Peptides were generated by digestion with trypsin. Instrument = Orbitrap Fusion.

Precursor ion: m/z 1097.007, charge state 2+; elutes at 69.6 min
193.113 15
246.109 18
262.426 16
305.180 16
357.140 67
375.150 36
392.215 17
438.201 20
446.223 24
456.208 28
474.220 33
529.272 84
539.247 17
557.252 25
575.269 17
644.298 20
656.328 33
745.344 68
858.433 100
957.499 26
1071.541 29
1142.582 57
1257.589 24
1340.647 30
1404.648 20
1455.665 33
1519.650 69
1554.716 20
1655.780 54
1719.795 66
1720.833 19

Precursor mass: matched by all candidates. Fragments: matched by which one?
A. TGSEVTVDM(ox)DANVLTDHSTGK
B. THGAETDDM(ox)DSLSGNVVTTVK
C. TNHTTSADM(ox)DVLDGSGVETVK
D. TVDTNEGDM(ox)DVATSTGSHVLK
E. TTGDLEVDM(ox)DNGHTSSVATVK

TGSEVTVDM(ox)DANVLTDHSTGK, choice A. Matching the b and y ions to the spectrum gives 17 for A, 0 for B, 0 for C, 0 for D and 1 for E.

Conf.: 0.99
Identified fragments: 246.11 = b(3) | 305.18 = y(3) | 357.14 = b(4)-H2O | 375.15 = b(4) | 392.22 = y(4) | 446.22 = a(5) | 456.21 = b(5)-H2O | 474.22 = b(5) | 529.27 = y(5) | 557.25 = b(6)-H2O | 575.27 = b(6) | 644.30 = y(6) | 656.33 = b(7)-H2O | 745.34 = y(7) | 858.43 = y(8) | 957.50 = y(9) | 1071.54 = y(10) | 1142.58 = y(11) | 1257.59 = y(12) | 1340.65 = y(13)-CH4SO | 1404.65 = y(13) | 1455.67 = y(14)-CH4SO | 1519.65 = y(14) | 1655.78 = y(16)-CH4SO | 1719.80 = y(16)